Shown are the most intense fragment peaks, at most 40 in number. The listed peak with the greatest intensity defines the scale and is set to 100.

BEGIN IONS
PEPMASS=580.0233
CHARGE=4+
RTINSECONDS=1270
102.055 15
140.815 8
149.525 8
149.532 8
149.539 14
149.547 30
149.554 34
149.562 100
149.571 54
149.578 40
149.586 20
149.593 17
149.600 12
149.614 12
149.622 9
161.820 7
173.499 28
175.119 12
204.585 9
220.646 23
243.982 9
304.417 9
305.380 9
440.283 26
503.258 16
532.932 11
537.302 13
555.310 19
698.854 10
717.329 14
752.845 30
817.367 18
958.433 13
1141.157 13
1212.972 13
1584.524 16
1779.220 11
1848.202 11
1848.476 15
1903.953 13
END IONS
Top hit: (tmtpro)-YSEEANRIEEC(cam)EQAER
Probability correct: 90%
Runners-up: none found
PTMs: a TMTpro tag on the N-terminus and carbamidomethylation on C11
Chemical formula: C88[13C]7H150N26[15N]2O37S
Precursor error: +1.2 ppm
Backbone bonds with an ion: 7 of 15
Protein's organism: Mus musculus
Stretches of unproven order: Y1-S2, N6-E9, E10-E12, Q13-E15
Peak annotations:
175.12 y1
503.26 y4
717.33 y11²⁺
752.85 y12²⁺
817.37 y13²⁺
555.31 b2
698.85 b9²⁺
537.30 b2-H2O
440.28 a1
102.06 imm E

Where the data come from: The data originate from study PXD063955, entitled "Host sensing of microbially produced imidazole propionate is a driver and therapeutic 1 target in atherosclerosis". The sample was obtained from Mus musculus. Protease: trypsin. Acquisition: HCD on Orbitrap Fusion.